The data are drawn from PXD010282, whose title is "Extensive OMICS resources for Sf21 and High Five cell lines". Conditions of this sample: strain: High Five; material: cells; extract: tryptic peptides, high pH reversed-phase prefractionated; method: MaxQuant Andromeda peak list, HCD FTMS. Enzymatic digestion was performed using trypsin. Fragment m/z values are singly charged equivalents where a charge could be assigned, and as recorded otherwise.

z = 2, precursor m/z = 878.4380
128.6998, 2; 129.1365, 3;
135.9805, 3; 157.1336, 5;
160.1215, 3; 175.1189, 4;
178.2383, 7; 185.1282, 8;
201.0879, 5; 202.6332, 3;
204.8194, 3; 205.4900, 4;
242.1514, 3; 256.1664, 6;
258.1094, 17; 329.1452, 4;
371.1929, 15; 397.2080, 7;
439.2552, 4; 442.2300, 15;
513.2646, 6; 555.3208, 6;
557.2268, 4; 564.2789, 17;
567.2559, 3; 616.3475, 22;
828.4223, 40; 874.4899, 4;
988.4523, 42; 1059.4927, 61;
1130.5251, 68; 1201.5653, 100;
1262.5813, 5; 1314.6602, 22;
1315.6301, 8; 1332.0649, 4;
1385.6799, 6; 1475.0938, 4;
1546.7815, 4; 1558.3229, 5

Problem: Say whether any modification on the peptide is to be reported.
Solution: Yes, specifically carbamidomethylation on C10.

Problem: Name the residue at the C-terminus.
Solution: Arginine, i.e. R.

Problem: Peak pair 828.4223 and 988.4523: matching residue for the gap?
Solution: gap=160.0300; residue=cysteine (C) with carbamidomethylation; residue mass=160.0306

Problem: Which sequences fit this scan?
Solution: ALGEAIAAAC[Carbamidomethyl]PDAAAVER (99%)

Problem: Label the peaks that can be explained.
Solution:
ion	m/z
a2	157.1336
y1	175.1189
b2	185.1282
internal EA	201.0879
b3	242.1514
internal AIA	256.1664
internal GEA	258.1094
internal DAAA	329.1452
b4	371.1929
b5	442.2300
b6	555.3208
y6	616.3475
y8	828.4223
y9	988.4523
y10	1059.4927
y11	1130.5251
y12	1201.5653
y13	1314.6602
y14	1385.6799

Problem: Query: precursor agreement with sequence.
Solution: The mass error is -0.4 ppm, as the calculated m/z is 878.4383.